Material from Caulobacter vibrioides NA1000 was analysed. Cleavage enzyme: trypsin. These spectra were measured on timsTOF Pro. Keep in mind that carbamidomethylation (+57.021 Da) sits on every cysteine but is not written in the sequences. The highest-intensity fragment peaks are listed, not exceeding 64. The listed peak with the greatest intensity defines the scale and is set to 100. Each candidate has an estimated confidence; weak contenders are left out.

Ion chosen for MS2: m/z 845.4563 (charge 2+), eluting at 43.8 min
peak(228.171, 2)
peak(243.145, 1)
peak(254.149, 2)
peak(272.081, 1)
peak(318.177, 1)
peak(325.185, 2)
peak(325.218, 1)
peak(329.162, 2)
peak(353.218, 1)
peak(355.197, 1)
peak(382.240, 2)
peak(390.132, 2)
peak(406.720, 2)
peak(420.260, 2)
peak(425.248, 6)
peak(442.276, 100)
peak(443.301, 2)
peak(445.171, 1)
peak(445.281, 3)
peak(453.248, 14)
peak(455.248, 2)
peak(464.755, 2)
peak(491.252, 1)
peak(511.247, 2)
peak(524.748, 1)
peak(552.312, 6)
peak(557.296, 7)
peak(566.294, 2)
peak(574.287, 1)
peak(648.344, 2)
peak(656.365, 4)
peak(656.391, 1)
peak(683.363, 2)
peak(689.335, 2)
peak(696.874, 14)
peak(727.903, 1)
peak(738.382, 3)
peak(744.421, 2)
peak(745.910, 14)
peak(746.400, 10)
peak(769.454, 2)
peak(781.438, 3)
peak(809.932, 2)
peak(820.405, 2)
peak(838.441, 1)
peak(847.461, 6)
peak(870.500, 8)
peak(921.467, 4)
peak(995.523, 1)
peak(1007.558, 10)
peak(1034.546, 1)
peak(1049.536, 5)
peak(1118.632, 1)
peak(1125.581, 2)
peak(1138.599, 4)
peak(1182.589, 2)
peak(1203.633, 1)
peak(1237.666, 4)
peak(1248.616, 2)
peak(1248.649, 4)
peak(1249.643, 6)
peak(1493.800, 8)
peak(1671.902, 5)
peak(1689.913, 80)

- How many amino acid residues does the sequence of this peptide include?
  17 amino acid residues.

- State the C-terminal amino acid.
  Arginine (R)

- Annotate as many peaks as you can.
  * 442.28 = y4+
* 1689.91 = parent+
* 453.25 = b6+
* 745.91 = y14++
* 1007.56 = y9+
* 870.50 = y8+
* 557.30 = y5+
* 425.25 = y4-NH3+
* 1249.64 = b13+ 13C
* 552.31 = b7+
* 921.47 = b10+
* 1248.65 = b13+
* 1138.60 = y10+
* 1237.67 = y11+
* 656.37 = y6+
* 781.44 = y15++
* 325.19 = int APGV
* 820.41 = b9+
* 683.36 = b8+
* 254.15 = int PGV
* 769.45 = y7+
* 809.93 = y16++
* 1034.55 = b11+
* 353.22 = int PGVV

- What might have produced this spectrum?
  AGAPGVVMHTIVDPGLR [0.99]

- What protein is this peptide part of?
  Putative pyruvate, phosphate dikinase regulatory protein (CC_0001, Q9AC59), residues 95 to 111.